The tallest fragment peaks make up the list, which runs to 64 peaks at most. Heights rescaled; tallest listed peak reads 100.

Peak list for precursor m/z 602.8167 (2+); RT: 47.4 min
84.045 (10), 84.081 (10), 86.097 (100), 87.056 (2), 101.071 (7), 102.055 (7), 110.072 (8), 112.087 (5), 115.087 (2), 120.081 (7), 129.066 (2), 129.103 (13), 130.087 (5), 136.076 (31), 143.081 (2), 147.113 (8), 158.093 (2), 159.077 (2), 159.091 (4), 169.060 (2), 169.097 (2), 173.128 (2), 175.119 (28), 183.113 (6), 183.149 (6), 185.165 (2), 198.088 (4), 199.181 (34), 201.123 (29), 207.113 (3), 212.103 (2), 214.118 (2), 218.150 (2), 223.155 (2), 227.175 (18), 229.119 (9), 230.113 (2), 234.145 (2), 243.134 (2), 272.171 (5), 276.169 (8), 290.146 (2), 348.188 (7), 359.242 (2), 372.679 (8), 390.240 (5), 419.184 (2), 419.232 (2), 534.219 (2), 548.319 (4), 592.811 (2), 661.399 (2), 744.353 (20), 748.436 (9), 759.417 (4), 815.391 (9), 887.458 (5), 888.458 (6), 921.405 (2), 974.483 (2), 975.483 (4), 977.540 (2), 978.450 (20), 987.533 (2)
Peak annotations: [(175.119, "y1"), (290.146, "y2"), (419.184, "y3"), (534.219, "y4"), (744.353, "y6"), (372.679, "y6 2+"), (815.391, "y7"), (978.450, "y8"), (227.175, "b2"), (390.240, "b3"), (158.093, "y1-NH3"), (199.181, "a2"), (169.097, "int. AP"), (201.123, "int. ID-CO"), (229.119, "int. ID"), (84.045, "Imm-E-H2O"), (86.097, "Imm-L/I"), (102.055, "Imm-E"), (112.087, "Imm-R-NH3"), (136.076, "Imm-Y")]
Candidates, best first:
1. LIYAPIDEDR - very high
PTMs: none | Formula: C54H85N13O18 | Matched intensity: 65% | Bonds covered: 7 of 9 | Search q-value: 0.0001 | Precursor neutral mass: 1203.619 Da | Stretches of unproven order: P5-I6

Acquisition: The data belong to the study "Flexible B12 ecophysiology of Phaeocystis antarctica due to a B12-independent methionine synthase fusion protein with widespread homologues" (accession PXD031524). Sample: Phaeocystis antarctica. The proteins had been digested by trypsin. The spectra were recorded on Q Exactive.